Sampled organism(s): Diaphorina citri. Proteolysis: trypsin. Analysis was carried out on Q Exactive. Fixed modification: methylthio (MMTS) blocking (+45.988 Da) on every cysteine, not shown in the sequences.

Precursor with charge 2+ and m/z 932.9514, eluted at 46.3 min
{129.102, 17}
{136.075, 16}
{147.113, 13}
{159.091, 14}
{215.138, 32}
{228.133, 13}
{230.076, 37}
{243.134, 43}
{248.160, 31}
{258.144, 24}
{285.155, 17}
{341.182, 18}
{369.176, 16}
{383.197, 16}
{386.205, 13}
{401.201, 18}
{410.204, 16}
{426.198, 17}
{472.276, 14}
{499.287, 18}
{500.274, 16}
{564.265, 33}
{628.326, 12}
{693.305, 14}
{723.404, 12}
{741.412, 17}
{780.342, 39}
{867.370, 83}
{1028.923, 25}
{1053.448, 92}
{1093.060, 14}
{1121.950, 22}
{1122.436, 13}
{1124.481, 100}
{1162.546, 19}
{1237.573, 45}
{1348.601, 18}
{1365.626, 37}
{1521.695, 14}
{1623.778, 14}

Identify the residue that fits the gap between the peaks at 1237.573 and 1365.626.
gap=128.053; residue=glutamine (Q); residue mass=128.059

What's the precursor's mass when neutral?
1863.888 Da; that is (m/z − 1.00728) times 2.

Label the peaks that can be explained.
- 147.11: y(1) +K
- 248.16: y(2) +T
- 564.27: y(5) +SND
- 693.31: y(6) +E
- 780.34: y(7) +S
- 867.37: y(8) +S
- 1053.45: y(9) +W
- 1124.48: y(10) +A
- 1237.57: y(11) +L
- 1365.63: y(12) +Q
- 1521.70: y(14) +GV
- 243.13: b(2) +LE
- 401.20: b(4) +TG
- 500.27: b(5) +V
- 628.33: b(6) +Q
- 741.41: b(7) +L
- 129.10: y(1)-H2O
- 1348.60: y(12)-NH3
- 383.20: b(4)-H2O
- 723.40: b(7)-H2O
- 215.14: a(2)
- 472.28: a(5)
- 228.13: int(VQ)
- 230.08: int(ND)
- 258.14: int(TGV)
- 285.16: int(GVQ)
- 386.21: int(TGVQ)
- 159.09: immonium W

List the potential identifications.
LETGVQLAWSSESNDTK
Reliability: 0.99

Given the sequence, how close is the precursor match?
The calculated value is m/z 932.9498, and the resulting error is +1.7 ppm.